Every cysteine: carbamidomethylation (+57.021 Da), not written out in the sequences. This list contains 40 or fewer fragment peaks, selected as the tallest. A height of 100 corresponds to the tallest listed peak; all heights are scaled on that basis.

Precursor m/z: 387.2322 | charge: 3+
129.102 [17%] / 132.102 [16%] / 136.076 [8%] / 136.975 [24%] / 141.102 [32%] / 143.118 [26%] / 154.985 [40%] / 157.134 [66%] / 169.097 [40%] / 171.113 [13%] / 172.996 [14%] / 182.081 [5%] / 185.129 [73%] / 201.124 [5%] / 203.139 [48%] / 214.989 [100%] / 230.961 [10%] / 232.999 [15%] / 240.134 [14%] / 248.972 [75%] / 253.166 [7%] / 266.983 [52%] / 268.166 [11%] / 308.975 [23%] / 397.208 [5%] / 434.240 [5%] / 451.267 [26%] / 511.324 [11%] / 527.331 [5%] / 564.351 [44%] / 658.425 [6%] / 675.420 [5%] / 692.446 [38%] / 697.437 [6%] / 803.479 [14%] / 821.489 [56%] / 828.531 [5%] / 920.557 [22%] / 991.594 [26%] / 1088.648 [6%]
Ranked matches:
1. APAVEKIRLY, 99%
Modifications: none; Elemental formula: C54H90N14O14; Error: -1.1 ppm; Bond coverage: 8 of 9; Organism: Caenorhabditis elegans; Measured neutral mass: 1158.675 Da; Stretches of unproven order: R8-L9
Peak labels: 821.489 -> y6, 564.351 -> y4, 169.097 -> b2, 692.446 -> y5, 141.102 -> a2, 451.267 -> y3, 991.594 -> y8, 920.557 -> y7, 240.134 -> b3, 803.479 -> y6-H2O, 268.166 -> int PAV, 136.076 -> Imm-Y, 1088.648 -> y9, 675.420 -> y5-NH3, 434.240 -> y3-NH3, 527.331 -> int EKIR, 182.081 -> y1, 397.208 -> int PAVE

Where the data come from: The biological source of the sample is Caenorhabditis elegans. The study asks whether the disordered C-terminal domain of the synaptonemal complex protein SYP-4 carries phosphorylation sites that regulate meiotic crossovers in C. elegans. HA-tagged SYP-4 was immunoprecipitated from meiotic nuclei of synchronised young adults (three biological replicates; two trypsin-digested, one chymotrypsin-digested) and analysed for phosphosites. There are no treatment or genotype comparisons. Experimental condition: strain: syp-4::ha(ie29); gfp::cosa-1(meIs8); genotype: HA-tagged SYP-4, GFP-tagged COSA-1; material: meiotic nuclei from germline; time: young adult (48 hours after L1); medium: peptone-enriched nematode growth medium with E. coli OP50; treatment: bait: anti-HA antibody (SYP-4::HA); extract: anti-HA immunoprecipitation, in-gel digestion. Enzymatic digestion was performed using chymotrypsin.